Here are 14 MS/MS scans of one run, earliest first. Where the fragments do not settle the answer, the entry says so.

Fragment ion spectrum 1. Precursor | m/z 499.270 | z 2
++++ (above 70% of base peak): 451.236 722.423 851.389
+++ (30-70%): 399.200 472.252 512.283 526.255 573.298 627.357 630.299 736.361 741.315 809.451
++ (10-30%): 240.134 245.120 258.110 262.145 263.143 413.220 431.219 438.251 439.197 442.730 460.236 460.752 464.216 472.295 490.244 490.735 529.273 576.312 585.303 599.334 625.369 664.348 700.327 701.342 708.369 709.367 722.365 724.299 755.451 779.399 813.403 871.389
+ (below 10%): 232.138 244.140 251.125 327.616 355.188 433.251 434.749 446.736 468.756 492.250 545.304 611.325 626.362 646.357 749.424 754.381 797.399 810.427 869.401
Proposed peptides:
  TSSPIIHDK, high
Identified fragments: b3-18 (258.110) | y2 (262.145) | y3 (399.200) | y4 (512.283) | PIIHD internal (576.312) | b6 (599.334) | y5 (625.369) | y6 (722.423) | y7 (809.451)

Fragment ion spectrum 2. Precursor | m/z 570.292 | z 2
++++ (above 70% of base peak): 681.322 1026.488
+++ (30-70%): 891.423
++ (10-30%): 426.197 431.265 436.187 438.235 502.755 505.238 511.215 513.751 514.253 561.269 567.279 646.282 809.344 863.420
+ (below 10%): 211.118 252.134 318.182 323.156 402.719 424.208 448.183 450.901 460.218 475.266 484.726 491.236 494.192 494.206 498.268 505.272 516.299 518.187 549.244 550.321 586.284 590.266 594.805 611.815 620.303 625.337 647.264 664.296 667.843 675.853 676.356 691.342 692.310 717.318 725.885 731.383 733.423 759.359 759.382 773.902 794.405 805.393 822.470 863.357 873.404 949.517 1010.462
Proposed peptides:
  IYS[-18.0106]INEGYAK, fairly high
Identified fragments: a3 (318.182) | S[-18.0106]INE internal (426.197) | y4 (438.235) | YS[-18.0106]IN internal (460.218) | y9-17^2 (505.238) | y9^2 (513.751) | y5 (567.279) | y6-17 (664.296) | y6 (681.322) | b7 (759.359) | y7 (794.405) | y8 (863.420) | y9 (1026.488)

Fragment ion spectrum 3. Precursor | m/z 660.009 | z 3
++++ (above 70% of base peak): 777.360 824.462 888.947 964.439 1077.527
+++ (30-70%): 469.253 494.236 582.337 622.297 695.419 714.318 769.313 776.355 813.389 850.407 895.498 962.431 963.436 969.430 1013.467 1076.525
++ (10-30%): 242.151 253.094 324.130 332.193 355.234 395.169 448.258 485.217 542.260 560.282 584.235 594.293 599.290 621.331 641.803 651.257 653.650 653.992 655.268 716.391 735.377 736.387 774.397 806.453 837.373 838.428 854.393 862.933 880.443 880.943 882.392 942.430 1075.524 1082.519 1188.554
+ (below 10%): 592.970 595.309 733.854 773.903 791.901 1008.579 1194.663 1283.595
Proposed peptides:
  SITEDHTANLAEIIHQGK at M+1, high
Identified fragments: y3 (332.193) | y8^2 (448.258) | y4 (469.253) | b9^2 (485.217) | y5 (582.337) | y16^3 (592.970) | b12^2 (641.803) | precursor-17^3 (653.992) | y6 (695.419) | y13^2 (716.391) | y14^2 (773.903) | y14^2 M+1 (774.397) | y7-18 (806.453) | y7 (824.462) | b8-18 (837.373) | y15^2 (838.428) | y16-17^2 (880.443) | y16-17^2 M+1 (880.943) | y16^2 (888.947) | y8 (895.498) | b9 (969.430) | y9 (1008.579) | b10 (1082.519)

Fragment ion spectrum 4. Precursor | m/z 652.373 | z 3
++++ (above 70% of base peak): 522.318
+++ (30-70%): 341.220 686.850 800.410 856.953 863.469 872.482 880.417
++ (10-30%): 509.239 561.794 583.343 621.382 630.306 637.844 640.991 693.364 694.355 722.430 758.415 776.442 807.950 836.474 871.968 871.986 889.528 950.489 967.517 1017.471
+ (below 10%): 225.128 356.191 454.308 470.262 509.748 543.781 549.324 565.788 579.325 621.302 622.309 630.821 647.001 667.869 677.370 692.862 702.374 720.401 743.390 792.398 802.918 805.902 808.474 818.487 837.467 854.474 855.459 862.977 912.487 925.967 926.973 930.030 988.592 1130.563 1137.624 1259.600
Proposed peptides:
  VVR[+14.0157]ALQHAVMNTVPHIR, medium
Identified fragments: b6^2 (341.220) | y4 (522.318) | y5 (621.382) | y11^2 (637.844) | b12^2 (667.869) | y12-18^2 (692.862) | y12-17^2 (693.364) | y6 (722.430) | y13^2 (758.415) | b7 (818.487) | y7 (836.474) | b8 (889.528) | y8-17 (950.489) | y8 (967.517) | b9 (988.592) | y10 (1137.624)

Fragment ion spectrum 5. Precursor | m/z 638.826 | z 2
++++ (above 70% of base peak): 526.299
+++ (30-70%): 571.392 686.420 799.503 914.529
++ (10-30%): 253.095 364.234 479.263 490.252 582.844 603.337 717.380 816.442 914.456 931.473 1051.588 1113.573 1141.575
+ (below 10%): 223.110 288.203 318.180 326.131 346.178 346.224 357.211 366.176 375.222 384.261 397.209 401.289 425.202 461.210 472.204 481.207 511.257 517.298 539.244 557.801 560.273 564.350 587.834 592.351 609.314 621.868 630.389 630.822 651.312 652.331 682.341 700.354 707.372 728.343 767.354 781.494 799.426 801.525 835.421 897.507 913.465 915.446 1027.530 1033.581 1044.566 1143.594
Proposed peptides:
  YS[-18.0106]LDVNLDEVK, fairly high
Identified fragments: a3 (318.180) | b3 (346.178) | y3-18 (357.211) | y3 (375.222) | S[-18.0106]LDV internal (397.209) | b4 (461.210) | NLDE internal (472.204) | y4 (490.252) | b5 (560.273) | y5 (603.337) | y6-17 (700.354) | y6 (717.380) | y7-17 (799.426) | y7 (816.442) | y8-18 (913.465) | y8-17 (914.456) | y8 (931.473) | y9-17 (1027.530) | y9 (1044.566) | y10 (1113.573)

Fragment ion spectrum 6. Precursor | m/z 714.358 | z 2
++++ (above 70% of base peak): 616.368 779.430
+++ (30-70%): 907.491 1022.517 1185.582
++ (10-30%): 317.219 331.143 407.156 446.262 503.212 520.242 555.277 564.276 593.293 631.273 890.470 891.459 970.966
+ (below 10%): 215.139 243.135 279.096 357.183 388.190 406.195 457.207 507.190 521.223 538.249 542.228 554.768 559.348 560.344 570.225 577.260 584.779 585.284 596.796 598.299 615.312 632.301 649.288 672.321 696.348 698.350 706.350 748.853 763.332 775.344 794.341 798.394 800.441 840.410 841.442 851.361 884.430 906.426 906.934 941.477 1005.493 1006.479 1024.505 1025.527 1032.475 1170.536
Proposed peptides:
  E[+14.0157]VYDQYGLEGLK, fairly high
Identified fragments: a2 (215.139) | b2 (243.135) | YD internal (279.096) | y3 (317.219) | b3-18 (388.190) | b3 (406.195) | YDQ internal (407.156) | y4 (446.262) | b4-18 (503.212) | b4 (521.223) | y5 (559.348) | YDQY internal (570.225) | y10-17^2 (584.779) | y10^2 (593.293) | y6 (616.368) | b5-18 (631.273) | b5 (649.288) | y7 (779.430) | b6-18 (794.341) | b7-18 (851.361) | y8-17 (890.470) | y8 (907.491) | y9-17 (1005.493) | y9 (1022.517) | y10 (1185.582)

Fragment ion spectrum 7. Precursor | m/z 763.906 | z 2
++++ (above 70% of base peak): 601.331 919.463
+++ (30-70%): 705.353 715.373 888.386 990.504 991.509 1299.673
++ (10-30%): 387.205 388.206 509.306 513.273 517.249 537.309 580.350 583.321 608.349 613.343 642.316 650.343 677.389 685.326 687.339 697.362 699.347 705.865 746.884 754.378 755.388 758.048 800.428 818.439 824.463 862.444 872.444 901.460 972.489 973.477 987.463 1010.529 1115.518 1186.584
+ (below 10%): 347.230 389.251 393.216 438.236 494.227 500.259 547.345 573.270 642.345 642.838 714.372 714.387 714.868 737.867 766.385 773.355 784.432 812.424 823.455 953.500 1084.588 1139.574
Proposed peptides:
  VQLN[-17.0265]VAGFNPDTIR, medium
Identified fragments: y3 (389.251) | b4 (438.236) | a5 (509.306) | b5 (537.309) | a6 (580.350) | y5-18 (583.321) | y5 (601.331) | b6 (608.349) | y12^2 (650.343) | y6-18 (697.362) | y13-18^2 (705.353) | y13-17^2 (705.865) | y13^2 (714.372) | y13^2 M+1 (714.868) | y6 (715.373) | precursor-17^2 (755.388) | a8 (784.432) | b8 (812.424) | y7 (862.444) | y8-18 (901.460) | y8 (919.463) | y9-18 (972.489) | y9-17 (973.477) | y9 (990.504) | y9 M+1 (991.509) | y11 (1186.584) | y12 (1299.673)

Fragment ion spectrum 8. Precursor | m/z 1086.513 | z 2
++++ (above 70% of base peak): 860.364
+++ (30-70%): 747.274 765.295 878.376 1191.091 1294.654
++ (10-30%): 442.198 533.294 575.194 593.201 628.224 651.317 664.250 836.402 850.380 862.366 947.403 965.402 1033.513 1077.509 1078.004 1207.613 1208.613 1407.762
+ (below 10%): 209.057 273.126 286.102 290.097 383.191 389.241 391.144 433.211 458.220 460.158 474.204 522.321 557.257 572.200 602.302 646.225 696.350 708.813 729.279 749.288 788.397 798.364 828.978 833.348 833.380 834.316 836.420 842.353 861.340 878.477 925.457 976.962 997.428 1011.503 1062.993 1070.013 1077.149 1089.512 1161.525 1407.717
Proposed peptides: none found

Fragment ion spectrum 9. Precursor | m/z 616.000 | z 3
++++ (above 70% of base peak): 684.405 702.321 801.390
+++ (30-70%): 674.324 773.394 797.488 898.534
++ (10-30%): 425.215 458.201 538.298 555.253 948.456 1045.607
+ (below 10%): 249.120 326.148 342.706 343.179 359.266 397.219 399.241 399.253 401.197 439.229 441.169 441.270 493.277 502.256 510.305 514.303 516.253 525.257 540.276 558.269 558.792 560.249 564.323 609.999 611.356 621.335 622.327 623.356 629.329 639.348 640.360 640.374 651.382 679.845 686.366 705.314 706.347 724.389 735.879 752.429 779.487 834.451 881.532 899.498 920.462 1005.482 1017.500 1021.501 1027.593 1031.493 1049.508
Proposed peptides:
  DRGEPFVFTIGT[-18.0106]GQVIK, fairly high
Identified fragments: GT[-18.0106]GQ internal (326.148) | y7^2 (342.706) | y3 (359.266) | b7^2 (401.197) | b4-17 (441.169) | b4 (458.201) | y10-18^2 (514.303) | b9-18^2 (516.253) | b9^2 (525.257) | b5 (555.253) | y11-17^2 (564.323) | precursor-18^3 (609.999) | a6 (674.324) | y7 (684.405) | b6 (702.321) | a7 (773.394) | y8 (797.488) | b7 (801.390) | y9 (898.534) | a8 (920.462) | b8 (948.456) | y10-18 (1027.593) | b9-18 (1031.493) | y10 (1045.607) | b9 (1049.508)

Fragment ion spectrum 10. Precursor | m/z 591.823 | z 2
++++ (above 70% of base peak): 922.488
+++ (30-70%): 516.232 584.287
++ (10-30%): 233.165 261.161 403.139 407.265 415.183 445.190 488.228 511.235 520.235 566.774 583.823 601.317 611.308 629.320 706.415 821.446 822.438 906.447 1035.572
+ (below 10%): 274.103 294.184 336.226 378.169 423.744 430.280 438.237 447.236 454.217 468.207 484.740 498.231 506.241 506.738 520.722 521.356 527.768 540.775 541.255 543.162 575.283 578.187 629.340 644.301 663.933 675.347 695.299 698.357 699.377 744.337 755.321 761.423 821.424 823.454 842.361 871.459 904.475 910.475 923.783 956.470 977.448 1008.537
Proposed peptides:
  FLTDDAILFK, high
Identified fragments: a2 (233.165) | b2 (261.161) | y2 (294.184) | y3 (407.265) | DDAI internal (415.183) | LTDD internal (445.190) | y6 (706.415) | y7 (821.446) | b8-18 (871.459) | y8-18 (904.475) | y8 (922.488) | y9 (1035.572)

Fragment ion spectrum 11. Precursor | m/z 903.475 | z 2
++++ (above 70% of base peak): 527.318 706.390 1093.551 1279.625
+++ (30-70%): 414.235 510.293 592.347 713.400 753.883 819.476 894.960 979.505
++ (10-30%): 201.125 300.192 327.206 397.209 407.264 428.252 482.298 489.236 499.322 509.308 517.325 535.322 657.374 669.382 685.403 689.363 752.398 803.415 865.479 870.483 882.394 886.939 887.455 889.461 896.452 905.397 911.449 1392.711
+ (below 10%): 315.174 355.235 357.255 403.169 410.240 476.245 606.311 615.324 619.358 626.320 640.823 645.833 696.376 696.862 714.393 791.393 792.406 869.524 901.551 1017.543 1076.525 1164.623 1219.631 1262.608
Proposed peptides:
  TLVNVWNC[+57.0215]LNGQFIK, medium
Identified fragments: LVN internal (327.206) | y3 (407.264) | y7^2 (410.240) | b4 (428.252) | a5 (499.322) | b5-18 (509.308) | b5-17 (510.293) | b5 (527.318) | y4 (535.322) | y5 (592.347) | a6 (685.403) | y6-17 (689.363) | b6-17 (696.376) | y6 (706.390) | b6 (713.400) | y7 (819.476) | precursor-17^2 (894.960) | y8 (979.505) | y9-17 (1076.525) | y9 (1093.551) | y10-17 (1262.608) | y10 (1279.625)

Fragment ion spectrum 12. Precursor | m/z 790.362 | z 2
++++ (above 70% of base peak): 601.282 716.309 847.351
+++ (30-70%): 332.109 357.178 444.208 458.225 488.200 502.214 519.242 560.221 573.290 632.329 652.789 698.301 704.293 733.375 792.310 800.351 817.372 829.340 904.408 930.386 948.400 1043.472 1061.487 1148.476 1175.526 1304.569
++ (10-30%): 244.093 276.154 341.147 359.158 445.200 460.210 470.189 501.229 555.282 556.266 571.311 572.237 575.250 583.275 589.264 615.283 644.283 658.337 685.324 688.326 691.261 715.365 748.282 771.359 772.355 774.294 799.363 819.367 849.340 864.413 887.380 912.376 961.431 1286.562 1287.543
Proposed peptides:
  GVSDELDMTLNELSG, high
Identified fragments: NE internal (244.093) | y3 (276.154) | SDE internal (332.109) | b4-18 (341.147) | LNE internal (357.178) | b4 (359.158) | NELS internal (444.208) | TLNE internal (458.225) | b5-18 (470.189) | b5 (488.200) | y5-18 (501.229) | y5-17 (502.214) | y5 (519.242) | a6 (573.290) | b6-18 (583.275) | b6 (601.282) | y6 (632.329) | b7-18 (698.301) | y7-18 (715.365) | b7 (716.309) | y7 (733.375) | b8-18 (829.340) | b8 (847.351) | y8 (864.413) | b9-18 (930.386) | b9 (948.400) | y9-18 (961.431) | b10-18 (1043.472) | b10 (1061.487) | b11 (1175.526) | b12-18 (1286.562) | b12-17 (1287.543) | b12 (1304.569)

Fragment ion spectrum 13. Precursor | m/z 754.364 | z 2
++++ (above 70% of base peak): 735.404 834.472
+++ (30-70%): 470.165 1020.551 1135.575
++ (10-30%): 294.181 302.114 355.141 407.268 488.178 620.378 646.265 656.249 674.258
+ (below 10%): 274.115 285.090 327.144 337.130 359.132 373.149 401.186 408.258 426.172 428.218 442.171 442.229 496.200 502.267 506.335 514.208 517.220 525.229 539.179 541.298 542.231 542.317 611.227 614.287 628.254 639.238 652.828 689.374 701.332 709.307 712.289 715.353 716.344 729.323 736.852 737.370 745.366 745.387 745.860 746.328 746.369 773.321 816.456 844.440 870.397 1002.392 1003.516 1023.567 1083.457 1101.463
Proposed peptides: none found

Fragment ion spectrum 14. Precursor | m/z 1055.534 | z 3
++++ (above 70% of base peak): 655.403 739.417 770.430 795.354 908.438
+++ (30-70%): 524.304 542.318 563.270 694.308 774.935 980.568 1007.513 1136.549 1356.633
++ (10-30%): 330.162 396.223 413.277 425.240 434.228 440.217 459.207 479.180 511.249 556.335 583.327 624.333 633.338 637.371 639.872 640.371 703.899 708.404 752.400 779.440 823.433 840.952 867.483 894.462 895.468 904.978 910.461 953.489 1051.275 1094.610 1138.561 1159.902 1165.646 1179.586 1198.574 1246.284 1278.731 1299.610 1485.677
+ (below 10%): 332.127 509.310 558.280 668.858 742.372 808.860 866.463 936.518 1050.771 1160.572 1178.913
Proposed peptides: unassigned

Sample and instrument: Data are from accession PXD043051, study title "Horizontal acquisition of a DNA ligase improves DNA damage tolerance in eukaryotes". Organism: Adineta vaga. Digestion was done with trypsin. Data were collected on timsTOF Pro.